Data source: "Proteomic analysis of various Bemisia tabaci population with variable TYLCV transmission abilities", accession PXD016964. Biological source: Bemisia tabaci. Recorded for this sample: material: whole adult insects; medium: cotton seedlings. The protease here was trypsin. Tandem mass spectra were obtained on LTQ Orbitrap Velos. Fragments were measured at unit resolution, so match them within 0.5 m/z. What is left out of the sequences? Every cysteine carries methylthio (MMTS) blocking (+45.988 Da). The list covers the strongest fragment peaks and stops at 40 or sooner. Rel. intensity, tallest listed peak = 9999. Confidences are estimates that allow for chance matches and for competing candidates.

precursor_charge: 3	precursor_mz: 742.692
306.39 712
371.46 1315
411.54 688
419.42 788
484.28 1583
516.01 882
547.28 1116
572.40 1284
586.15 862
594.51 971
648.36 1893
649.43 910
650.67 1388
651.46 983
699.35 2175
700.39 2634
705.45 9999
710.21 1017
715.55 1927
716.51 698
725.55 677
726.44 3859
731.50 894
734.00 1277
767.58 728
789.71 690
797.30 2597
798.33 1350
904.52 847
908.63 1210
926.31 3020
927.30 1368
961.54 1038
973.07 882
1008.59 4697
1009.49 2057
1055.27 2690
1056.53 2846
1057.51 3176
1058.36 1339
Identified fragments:
705.45 → y17^3
1008.59 → y16^2
926.31 → y7
1055.27 → y8
797.30 → y6
715.55 → b12^2
648.36 → y5
650.67 → b11^2
927.30 → y7 isotope
798.33 → y6 isotope
908.63 → y14^2
547.28 → y4
649.43 → y5 isotope
973.07 → y15^2
586.15 → b10^2
904.52 → b15^2
419.42 → y3
767.58 → b7
789.71 → b13^2
Candidate sequences: {"IPAELKDQYLEECTQIMR": "99%"}
Modifications: only the fixed ones; Explained intensity: 55%; From protein: Juvenile hormone acid methyltransferase (BEMITA_LOCUS12602, A0A9P0AJP6); Order not shown by the fragments: L5-D7, Q8-L10, I16-R18